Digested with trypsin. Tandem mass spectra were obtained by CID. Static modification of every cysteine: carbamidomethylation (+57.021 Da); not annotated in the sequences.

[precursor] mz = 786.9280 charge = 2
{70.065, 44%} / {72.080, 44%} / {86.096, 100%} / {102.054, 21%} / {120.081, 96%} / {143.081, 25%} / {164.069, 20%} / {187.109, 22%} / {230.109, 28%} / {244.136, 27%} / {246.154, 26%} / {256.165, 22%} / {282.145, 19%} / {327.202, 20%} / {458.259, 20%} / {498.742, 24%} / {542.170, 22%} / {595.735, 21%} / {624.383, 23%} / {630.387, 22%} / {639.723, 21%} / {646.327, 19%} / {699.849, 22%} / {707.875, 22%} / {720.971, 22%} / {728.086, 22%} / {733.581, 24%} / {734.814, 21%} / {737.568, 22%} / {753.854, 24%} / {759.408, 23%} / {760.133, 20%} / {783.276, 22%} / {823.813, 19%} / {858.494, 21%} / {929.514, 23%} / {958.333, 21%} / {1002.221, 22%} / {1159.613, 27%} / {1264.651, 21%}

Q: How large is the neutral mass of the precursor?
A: With 1.00728 as the proton mass, (m/z − 1.00728) × 2 = 1571.841 Da.

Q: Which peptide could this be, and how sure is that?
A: SAAALETAVLVDWAR (99%)

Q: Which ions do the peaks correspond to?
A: y2 at 246.15 | y5 at 646.33 | y6 at 759.41 | y7 at 858.49 | y8 at 929.51 | y10 at 1159.61 | y13^2 at 707.88 | b3 at 230.11 | internal AAL at 256.17 | internal AAAL at 327.20 | immonium V at 72.08 | immonium L/I at 86.10 | immonium E at 102.05

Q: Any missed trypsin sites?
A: No, none.